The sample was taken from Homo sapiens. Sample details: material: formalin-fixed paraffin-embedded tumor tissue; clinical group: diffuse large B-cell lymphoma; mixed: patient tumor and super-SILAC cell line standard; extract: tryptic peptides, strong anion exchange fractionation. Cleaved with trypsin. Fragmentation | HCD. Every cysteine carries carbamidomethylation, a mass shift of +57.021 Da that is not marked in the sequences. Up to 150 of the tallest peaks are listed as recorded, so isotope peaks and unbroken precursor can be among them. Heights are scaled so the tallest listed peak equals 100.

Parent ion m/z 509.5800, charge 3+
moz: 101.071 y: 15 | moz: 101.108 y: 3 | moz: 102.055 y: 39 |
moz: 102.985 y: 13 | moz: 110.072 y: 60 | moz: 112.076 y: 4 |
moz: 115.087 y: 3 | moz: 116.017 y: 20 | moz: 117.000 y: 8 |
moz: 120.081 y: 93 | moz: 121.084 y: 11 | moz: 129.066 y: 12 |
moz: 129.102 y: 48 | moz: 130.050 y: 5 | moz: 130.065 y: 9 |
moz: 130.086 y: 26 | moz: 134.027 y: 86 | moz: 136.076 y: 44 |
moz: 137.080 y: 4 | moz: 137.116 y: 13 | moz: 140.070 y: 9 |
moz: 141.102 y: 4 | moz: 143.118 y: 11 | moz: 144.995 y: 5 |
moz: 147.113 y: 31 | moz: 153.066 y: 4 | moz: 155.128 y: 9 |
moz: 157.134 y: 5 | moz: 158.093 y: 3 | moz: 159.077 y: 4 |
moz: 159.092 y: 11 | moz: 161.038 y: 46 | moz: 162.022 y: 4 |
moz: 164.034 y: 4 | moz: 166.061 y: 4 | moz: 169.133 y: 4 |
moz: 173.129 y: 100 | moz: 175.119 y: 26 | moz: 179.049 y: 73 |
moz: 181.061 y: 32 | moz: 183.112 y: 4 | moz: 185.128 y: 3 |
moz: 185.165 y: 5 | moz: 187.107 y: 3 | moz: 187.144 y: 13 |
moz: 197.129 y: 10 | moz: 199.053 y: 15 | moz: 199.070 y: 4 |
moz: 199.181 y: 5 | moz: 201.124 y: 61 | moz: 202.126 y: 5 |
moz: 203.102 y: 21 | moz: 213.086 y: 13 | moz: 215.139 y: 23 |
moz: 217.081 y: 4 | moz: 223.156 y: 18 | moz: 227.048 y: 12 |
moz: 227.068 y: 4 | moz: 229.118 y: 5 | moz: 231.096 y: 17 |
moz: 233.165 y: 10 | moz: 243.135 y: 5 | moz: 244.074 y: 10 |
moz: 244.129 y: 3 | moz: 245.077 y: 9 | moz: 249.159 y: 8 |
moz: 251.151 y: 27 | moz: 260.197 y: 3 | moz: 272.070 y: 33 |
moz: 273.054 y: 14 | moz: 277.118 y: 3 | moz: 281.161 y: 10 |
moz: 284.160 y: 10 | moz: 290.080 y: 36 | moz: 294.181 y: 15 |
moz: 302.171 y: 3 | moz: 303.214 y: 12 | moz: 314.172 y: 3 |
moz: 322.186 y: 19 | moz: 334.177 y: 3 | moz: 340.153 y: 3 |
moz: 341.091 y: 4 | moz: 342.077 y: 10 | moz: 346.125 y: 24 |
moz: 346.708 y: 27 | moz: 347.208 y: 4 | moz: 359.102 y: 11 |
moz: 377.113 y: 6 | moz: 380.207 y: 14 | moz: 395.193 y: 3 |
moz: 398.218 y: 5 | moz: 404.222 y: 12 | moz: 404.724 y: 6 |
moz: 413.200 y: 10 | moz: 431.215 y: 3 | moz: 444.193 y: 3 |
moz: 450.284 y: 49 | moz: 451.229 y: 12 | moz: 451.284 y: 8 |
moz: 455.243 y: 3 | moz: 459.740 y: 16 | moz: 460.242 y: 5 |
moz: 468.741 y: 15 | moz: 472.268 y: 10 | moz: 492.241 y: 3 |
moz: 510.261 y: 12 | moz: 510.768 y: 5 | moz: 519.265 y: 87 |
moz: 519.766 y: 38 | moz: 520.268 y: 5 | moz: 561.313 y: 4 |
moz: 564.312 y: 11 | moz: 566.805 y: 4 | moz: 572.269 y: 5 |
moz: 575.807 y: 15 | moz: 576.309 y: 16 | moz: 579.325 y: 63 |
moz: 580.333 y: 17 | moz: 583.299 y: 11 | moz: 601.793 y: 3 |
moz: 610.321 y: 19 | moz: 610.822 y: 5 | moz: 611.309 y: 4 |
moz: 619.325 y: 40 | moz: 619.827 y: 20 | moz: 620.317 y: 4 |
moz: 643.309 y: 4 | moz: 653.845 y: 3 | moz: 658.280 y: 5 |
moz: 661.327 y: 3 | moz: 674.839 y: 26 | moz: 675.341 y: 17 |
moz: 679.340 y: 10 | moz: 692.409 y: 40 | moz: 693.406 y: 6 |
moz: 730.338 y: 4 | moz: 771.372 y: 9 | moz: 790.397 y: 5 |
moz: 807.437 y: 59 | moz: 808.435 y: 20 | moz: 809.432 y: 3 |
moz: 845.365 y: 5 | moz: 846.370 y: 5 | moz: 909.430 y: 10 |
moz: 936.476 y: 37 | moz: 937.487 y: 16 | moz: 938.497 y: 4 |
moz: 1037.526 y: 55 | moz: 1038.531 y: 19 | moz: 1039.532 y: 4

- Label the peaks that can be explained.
  147.113,y1
303.214,y2
450.284,y3
579.325,y4
692.409,y5
346.708,y5^2
807.437,y6
404.222,y6^2
936.476,y7
468.741,y7^2
1037.526,y8
519.265,y8^2
575.807,y9^2
619.325,y10^2
290.080,b2
377.113,b3
129.102,y1-H2O
130.086,y1-NH3
561.313,y4-H2O
281.161,y4-H2O^2
459.740,y7-H2O^2
566.805,y9-H2O^2
610.321,y10-H2O^2
674.839,y11-H2O^2
272.070,b2-H2O
273.054,b2-NH3
359.102,b3-H2O
173.129,int. SL-CO
183.112,int. SL-H2O
187.144,int. LT-CO
197.129,int. LT-H2O
199.070,int. Q[Deamidated]S-H2O
201.124,int. SL
203.102,int. TE-CO
213.086,int. TE-H2O
215.139,int. LT
217.081,int. Q[Deamidated]S
227.068,int. ED-H2O
229.118,int. DL
231.096,int. TE
243.135,int. LE
245.077,int. ED
277.118,int. EF
284.160,int. SLT-H2O
302.171,int. SLT
346.125,int. TED
431.215,int. Q[Deamidated]SLT
101.108,K immonium
102.055,E immonium
120.081,F immonium
121.084,F immonium 13C
202.126,int. SL 13C
347.208,y5^2 13C
404.724,y6^2 13C
451.284,y3 13C
460.242,y7-H2O^2 13C
519.766,y8^2 13C
520.268,y8^2 13C2
576.309,y9^2 13C
580.333,y4 13C
610.822,y10-H2O^2 13C
619.827,y10^2 13C
675.341,y11-H2O^2 13C
808.435,y6 13C
809.432,y6 13C2
937.487,y7 13C
938.497,y7 13C2
1038.531,y8 13C
1039.532,y8 13C2

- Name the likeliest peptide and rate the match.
  1. CQ[Deamidated]SLTEDLEFRK [confident, 99%]